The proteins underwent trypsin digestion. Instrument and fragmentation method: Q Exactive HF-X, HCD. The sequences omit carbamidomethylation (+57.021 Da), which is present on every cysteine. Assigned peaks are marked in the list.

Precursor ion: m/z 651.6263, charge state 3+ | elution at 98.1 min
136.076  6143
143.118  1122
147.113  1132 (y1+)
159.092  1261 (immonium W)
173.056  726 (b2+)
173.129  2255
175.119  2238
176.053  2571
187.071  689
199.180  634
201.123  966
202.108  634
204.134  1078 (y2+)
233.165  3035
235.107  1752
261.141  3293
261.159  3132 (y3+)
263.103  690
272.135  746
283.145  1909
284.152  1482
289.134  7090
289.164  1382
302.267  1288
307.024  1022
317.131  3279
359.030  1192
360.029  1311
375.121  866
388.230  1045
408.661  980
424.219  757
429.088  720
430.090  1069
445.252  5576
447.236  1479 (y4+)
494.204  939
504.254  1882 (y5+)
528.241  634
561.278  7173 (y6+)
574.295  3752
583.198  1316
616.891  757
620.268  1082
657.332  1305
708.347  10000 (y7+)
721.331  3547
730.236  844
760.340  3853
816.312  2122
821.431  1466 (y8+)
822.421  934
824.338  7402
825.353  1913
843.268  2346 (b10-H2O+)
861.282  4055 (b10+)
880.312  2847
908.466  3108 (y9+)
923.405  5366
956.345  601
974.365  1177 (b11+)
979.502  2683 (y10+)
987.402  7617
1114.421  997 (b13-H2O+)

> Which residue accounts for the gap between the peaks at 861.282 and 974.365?
Peak-to-peak difference 113.083; matches leucine or isoleucine (L/I), residue mass 113.084.

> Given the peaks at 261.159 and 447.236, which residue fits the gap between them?
The spacing of 186.077 matches tryptophan (W), whose residue mass is 186.079.

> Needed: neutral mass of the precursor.
In daltons, 1951.857, from (m/z − 1.00728) × 3.

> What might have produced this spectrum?
N(deam)GEGESDGGGIASLFGGWGGK (95%)

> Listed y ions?
y1, y2, y3, y4, y5, y6, y7, y8, y9 and y10.

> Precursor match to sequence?
Error in ppm: +1.2 (calculated m/z 651.6255).

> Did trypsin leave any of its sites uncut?
No missed sites.

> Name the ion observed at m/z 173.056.
m/z 173.056, ion b2+, the first 2 residues (NG), charge 1+.